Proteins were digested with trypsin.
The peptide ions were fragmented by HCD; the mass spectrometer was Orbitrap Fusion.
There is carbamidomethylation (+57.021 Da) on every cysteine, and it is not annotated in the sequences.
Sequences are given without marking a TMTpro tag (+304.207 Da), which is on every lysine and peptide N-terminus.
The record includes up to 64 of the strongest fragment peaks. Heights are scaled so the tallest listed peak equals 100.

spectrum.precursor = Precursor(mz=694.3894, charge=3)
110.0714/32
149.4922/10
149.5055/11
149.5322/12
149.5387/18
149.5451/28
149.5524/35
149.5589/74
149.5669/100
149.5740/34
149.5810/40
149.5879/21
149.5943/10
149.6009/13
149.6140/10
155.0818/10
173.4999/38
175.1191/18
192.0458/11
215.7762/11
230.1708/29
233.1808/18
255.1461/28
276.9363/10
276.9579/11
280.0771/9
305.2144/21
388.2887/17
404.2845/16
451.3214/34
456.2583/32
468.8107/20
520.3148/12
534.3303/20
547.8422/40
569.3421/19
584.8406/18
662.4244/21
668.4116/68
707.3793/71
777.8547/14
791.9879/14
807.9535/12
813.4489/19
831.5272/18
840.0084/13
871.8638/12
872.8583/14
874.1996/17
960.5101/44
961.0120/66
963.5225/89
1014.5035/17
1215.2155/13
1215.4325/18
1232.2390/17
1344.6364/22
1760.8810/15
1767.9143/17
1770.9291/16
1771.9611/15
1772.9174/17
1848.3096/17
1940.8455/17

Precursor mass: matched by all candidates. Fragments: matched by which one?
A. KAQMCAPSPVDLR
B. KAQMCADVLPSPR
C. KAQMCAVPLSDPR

Answer: B (KAQMCADVLPSPR). Compare the matched b and y ions: 5 for A, 10 for B and 5 for C.

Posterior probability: 0.99
Fragment ions:
y1: 175.1191
y2-NH3: 255.1461
whole tag: 305.2144
y4: 456.2583
b3++: 468.8107
b4++: 534.3303
y5: 569.3421
y6: 668.4116
b7++: 707.3793
b9++: 813.4489
y9: 1014.5035
y12: 1344.6364